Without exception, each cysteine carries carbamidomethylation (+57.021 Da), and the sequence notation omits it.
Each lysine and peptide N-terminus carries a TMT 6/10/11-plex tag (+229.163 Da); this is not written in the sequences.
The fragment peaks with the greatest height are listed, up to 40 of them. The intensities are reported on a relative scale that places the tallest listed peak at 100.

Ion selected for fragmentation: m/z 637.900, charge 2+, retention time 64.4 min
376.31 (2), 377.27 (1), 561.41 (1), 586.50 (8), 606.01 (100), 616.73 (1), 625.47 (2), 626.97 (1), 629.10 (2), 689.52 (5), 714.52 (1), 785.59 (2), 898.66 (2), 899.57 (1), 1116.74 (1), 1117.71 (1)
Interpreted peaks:
376.31	y1
586.50	y3
561.41	b3
689.52	b4
629.10	prec-H2O++
Hits:
#1 M(+15.99)LAQPLK: high, 90%
PTMs: oxidation on M1
Elemental formula: C52[13C]8H105N11[15N]2O14S
Theoretical neutral mass: 1273.7834 Da
Bond coverage: 3 of 6
From protein: Serine hydroxymethyltransferase, cytosolic (SHMT1, P34896)
Location: 21-27
Taxon: Homo sapiens
Order taken from the database: M1-A3, P5-L6

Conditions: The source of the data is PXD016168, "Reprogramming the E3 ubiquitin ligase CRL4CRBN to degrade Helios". Organism of origin: Homo sapiens. Recorded for this sample: run type: fraction series; strain: Jurkat; material: cells; health: T-cell acute lymphoblastic leukemia cell line; time: 4 hours; tmt channels: vehicle (DMSO) x3, ALV1 1 µM, ALV2 1 µM; fraction: 19. The protein sample was treated with trypsin for digestion. Instrument and fragmentation method: Orbitrap Fusion Lumos, CID. Fragment masses are of low resolution, good to about 0.5 m/z.